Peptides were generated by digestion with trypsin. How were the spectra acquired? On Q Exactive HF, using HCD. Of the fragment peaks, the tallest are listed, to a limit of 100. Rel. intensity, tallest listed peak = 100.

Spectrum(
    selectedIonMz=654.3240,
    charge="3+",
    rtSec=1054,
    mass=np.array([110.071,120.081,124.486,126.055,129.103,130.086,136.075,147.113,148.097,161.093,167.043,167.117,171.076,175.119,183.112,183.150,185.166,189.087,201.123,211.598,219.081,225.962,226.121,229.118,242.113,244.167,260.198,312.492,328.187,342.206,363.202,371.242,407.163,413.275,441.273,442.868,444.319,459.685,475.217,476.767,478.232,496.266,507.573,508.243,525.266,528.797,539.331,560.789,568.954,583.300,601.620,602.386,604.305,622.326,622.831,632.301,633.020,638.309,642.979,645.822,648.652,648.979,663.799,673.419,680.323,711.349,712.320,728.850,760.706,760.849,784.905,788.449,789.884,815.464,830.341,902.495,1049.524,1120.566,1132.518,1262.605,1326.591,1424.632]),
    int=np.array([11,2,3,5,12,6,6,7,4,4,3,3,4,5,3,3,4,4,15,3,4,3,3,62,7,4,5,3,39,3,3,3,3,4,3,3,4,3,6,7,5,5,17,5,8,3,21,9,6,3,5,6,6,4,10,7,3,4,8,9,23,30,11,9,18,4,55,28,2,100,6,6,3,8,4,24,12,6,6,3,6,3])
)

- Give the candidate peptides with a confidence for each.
  1. VEVLPPPADGQM[Oxidation]QSPHSR (prob. 0.99)

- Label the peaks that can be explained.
  175.119 [y1], 496.266 [y4], 583.300 [y5], 711.349 [y6], 1326.591 [y12], 663.799 [y12 2+], 712.320 [y13 2+], 760.849 [y14 2+], 229.118 [b2], 328.187 [b3], 441.273 [b4], 680.323 [y13-CH4SO 2+], 728.850 [y14-CH4SO 2+], 201.123 [a2], 413.275 [a4], 648.652 [prec-NH3 3+], 363.202 [internal PPPA], 478.232 [internal PPPAD], 110.071 [imm H]

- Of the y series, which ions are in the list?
  y1, y4, y5, y6, y12, y13 and y14.

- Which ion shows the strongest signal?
  Peak at m/z 760.849, assigned y14 2+: the last 14 residues (PPPADGQMQSPHSR), charge 2+.

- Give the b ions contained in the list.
  b2, b3 and b4.